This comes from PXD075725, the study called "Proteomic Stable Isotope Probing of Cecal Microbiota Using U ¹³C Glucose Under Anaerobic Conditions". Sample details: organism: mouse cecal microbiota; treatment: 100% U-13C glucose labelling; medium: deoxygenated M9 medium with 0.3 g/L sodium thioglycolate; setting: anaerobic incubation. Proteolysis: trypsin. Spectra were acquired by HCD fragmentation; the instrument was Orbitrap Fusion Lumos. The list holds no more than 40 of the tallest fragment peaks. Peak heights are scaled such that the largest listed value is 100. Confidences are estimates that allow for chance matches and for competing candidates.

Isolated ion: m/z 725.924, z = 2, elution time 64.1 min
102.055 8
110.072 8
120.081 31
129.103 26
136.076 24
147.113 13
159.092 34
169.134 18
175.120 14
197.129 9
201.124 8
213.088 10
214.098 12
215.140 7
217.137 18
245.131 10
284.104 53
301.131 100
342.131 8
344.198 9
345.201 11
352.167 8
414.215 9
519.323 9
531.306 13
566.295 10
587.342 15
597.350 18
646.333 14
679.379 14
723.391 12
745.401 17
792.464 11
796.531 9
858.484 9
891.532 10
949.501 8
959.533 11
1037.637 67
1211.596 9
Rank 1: WNIPGSPQVILVK
Chance of being right: 90%
Alternatives: -
Mods: none
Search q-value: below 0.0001
Measured neutral mass: 1449.833 Da
Order not fixed by the main ion series: W1-N2, P4-S6, P7-V12
Labelled peaks:
  129.103 y1-H2O
  147.113 y1
  159.092 imm W
  284.104 b2-NH3
  301.131 b2
  414.215 b3
  519.323 y10^2
  566.295 internal PGSPQV
  796.531 y7
  1037.637 y10
Likely co-fragmented peptide: ETEETLVDGWLR (2+, m/z 724.36): y1 175.120, y4 531.306, y5 646.333, y6 745.401, y7 858.484, y8 959.533